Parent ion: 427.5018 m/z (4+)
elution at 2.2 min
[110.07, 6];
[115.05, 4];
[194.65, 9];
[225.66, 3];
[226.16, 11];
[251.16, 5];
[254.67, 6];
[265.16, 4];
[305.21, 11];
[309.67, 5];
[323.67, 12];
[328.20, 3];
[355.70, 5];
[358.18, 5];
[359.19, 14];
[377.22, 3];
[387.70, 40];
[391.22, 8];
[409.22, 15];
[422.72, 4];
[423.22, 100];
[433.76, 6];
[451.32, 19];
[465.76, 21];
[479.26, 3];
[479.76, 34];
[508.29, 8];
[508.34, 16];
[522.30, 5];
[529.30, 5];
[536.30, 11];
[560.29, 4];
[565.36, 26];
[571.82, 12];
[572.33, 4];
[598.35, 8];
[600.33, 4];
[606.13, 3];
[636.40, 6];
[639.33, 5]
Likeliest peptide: (tmtpro)-M(ox)GHAGAIIAGGK(tmtpro) - near certain
Modified residues: a TMTpro tag on the N-terminus, oxidation on M1 and a TMTpro tag on K12; Elemental formula: C62[13C]14H129N17[15N]4O20S; Monoisotopic mass: 1705.9795 Da; Error: -0.8 ppm; Explained intensity: 70%; Bonds covered: 9 of 11; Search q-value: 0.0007; Source protein: Succinate--CoA ligase [ADP/GDP-forming] subunit alpha, mitochondrial (SUCLG1, P53597); Taxon: Homo sapiens; Measured neutral mass: 1705.978 Da
Fragment ions:
451.32  y1
226.16  y1(2+)
508.34  y2
254.67  y2(2+)
565.36  y3
636.40  y4
323.67  b3(2+)
359.19  b4(2+)
387.70  b5(2+)
423.22  b6(2+)
479.76  b7(2+)
536.30  b8(2+)
571.82  b9(2+)
600.33  b10(2+)
115.05  int(GG)
110.07  imm(H)
305.21  intact tag

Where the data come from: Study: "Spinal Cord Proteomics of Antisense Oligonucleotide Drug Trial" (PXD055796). The origin of the sample is Homo sapiens. Experimental condition: run type: fraction series; material: spinal cord tissue; extract: high-pH reversed-phase peptide fraction; fraction: 06. The digest was prepared with trypsin. Instrument used: Orbitrap Astral. Fragmentation used: HCD.